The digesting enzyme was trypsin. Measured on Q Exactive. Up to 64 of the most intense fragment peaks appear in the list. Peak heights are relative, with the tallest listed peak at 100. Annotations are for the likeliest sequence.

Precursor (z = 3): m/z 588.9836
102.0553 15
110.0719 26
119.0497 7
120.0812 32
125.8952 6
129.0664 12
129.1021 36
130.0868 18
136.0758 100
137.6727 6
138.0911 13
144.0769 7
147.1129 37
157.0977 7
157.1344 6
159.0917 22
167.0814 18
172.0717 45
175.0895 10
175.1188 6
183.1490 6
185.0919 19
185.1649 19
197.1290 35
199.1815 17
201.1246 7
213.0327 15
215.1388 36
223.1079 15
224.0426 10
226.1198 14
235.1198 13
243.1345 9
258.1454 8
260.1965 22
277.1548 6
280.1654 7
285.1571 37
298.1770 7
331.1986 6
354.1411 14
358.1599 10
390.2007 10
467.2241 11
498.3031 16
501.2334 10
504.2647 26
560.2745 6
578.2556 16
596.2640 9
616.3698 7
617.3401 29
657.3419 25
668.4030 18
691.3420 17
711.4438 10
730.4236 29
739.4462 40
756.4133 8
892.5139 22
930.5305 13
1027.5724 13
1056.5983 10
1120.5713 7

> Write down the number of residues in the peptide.
A total of 16 residues.

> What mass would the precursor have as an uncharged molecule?
1763.929 Da. Working: subtract the proton mass 1.00728 from the m/z, then multiply by 3.

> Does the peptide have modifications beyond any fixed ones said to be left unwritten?
No, none to report.

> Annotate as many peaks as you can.
y1 at 147.1129 | y1-H2O at 129.1021 | a2 at 215.1388 | y5 at 617.3401 | y6 at 730.4236 | imm. H at 110.0719 | y4 at 504.2647 | y2 at 260.1965 | y1-NH3 at 130.0868 | b6-H2O at 691.3420 | b5-H2O at 578.2556 | a1 at 102.0553 | internal SEH at 354.1411 | internal ISEH at 467.2241 | y10 at 1056.5983 | internal IED at 358.1599 | b5 at 596.2640 | b2 at 243.1345 | internal IPS at 298.1770 | internal IPS-H2O at 280.1654

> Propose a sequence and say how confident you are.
{"EISEHIPSAALIEDIK": "firm, 99%"}

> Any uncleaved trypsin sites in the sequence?
Zero missed sites.

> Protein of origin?
Small ribosomal subunit protein uS9 (rpsI, P21470), residues 34 to 49.

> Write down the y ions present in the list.
y1, y2, y4, y5, y6 and y10.

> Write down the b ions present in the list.
b2 and b5.